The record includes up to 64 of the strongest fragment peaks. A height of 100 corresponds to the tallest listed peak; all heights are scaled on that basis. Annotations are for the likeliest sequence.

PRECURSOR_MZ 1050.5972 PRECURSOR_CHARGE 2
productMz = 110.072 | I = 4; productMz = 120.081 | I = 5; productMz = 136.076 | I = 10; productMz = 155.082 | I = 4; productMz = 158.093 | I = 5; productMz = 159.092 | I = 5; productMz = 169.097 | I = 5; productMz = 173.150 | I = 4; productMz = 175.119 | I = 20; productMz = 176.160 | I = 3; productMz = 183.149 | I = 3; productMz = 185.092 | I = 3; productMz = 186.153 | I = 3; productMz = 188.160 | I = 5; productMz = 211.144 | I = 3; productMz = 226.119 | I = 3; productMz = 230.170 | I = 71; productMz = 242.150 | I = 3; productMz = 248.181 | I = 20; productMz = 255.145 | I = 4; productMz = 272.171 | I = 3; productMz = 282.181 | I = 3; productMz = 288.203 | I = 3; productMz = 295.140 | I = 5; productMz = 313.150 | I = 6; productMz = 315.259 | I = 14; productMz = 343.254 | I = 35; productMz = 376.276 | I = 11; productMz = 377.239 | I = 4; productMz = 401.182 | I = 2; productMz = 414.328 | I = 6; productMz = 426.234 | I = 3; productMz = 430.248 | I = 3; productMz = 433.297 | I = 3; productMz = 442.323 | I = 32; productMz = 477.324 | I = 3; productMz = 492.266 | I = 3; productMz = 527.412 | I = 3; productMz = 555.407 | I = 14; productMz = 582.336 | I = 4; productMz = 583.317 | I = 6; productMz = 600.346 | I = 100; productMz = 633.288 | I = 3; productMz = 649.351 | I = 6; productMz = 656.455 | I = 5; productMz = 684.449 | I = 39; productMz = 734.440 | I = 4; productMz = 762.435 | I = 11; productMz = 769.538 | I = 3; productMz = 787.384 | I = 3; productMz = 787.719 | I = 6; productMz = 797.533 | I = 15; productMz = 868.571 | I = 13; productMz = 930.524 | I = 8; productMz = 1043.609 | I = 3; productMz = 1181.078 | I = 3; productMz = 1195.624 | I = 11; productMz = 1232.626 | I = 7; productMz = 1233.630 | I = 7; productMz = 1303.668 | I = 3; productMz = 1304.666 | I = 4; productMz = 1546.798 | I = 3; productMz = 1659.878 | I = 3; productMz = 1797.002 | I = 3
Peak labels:
immonium Y: 136.076
internal PG: 155.082
y1-NH3: 158.093
internal AP: 169.097
y1: 175.119
internal PS: 185.092
internal APG: 226.119
tag ion: 230.170
internal QL: 242.150
internal IAP: 282.181
y2: 288.203
internal PSQ-H2O: 295.140
internal PSQ: 313.150
a1: 315.259
b1: 343.254
a2: 414.328
internal PSQL: 426.234
b2: 442.323
a3: 527.412
b3: 555.407
y5-H2O: 582.336
y5-NH3: 583.317
y5: 600.346
internal PGYTVD: 633.288
a4: 656.455
b4: 684.449
a5: 769.538
b5: 797.533
b6: 868.571
y11: 1232.626
y11 isotope: 1233.630
y12: 1303.668
y12 isotope: 1304.666
ID: [TMT6plex]-LVIEIAPGYTVDPSQLR
Confidence: secure
PTMs: a TMT 6/10/11-plex tag on the N-terminus | Elemental formula: C93[13C]4H159N22[15N]O28 | Calculated monoisotopic mass: 2099.1829 Da | Error: -1.5 ppm | Backbone bonds with an ion: 9 of 16 | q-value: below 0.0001 | Order not fixed by the main ion series: P7-D12, P13-Q15

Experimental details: In terms of species, the sample is from Synechococcus elongatus PCC 7942 = FACHB-805. Sample conditions: strain: PCC 7942. Enzyme: trypsin. MS/MS acquired on Q Exactive HF.